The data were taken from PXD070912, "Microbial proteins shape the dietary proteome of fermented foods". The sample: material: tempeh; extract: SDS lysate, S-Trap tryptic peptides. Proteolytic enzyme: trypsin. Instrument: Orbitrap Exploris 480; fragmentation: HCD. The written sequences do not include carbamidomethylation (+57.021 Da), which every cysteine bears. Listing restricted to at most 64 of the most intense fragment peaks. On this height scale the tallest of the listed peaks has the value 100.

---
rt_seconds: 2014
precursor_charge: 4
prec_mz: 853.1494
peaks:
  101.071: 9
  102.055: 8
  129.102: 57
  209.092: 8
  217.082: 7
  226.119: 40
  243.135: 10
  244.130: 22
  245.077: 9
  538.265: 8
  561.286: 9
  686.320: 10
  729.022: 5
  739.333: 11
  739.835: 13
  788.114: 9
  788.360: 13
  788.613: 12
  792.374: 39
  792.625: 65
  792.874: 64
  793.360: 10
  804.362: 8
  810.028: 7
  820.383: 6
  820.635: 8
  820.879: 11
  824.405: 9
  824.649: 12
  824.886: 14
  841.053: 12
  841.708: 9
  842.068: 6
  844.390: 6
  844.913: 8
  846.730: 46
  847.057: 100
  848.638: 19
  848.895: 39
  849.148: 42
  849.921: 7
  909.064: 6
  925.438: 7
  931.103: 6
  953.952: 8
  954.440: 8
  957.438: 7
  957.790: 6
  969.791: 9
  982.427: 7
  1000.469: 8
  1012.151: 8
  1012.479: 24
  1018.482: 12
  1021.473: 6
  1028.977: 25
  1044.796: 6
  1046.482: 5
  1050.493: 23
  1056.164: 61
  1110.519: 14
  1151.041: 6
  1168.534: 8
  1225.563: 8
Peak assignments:
561.286,y5+
538.265,y9++
1028.977,y18++
686.320,y18+++
729.022,y19+++
957.438,y25+++
1056.164,y28+++
792.374,y28++++
244.130,b2+
925.438,b8+
1110.519,b10+
1225.563,b11+
953.952,b17++
1046.482,b19++
1012.151,b27+++
1050.493,b28+++
243.135,y2-H2O+
226.119,b2-H2O+
848.638,precursor-H2O++++
848.895,precursor-NH3++++
101.071,immonium Q
102.055,immonium E
792.625,y28++++ 13C
792.874,y28++++ 13C2
849.148,precursor-NH3++++ 13C
1012.479,b27+++ 13C
Likeliest peptide: DKPAQQEQGQDKPAQQEQGQDEQEKGKDEL
Confidence: high, 90%
Modified residues: none
Chemical formula: C138H221N43O58
Error: +0.6 ppm
Share of listed intensity explained: 54%
Order not fixed by the main ion series: D1-K2, P3-Q5, Q6-Q8, G9-Q10, P13-E17, Q18-G19, Q20-D21, E22-K25, G26-K27, E29-L30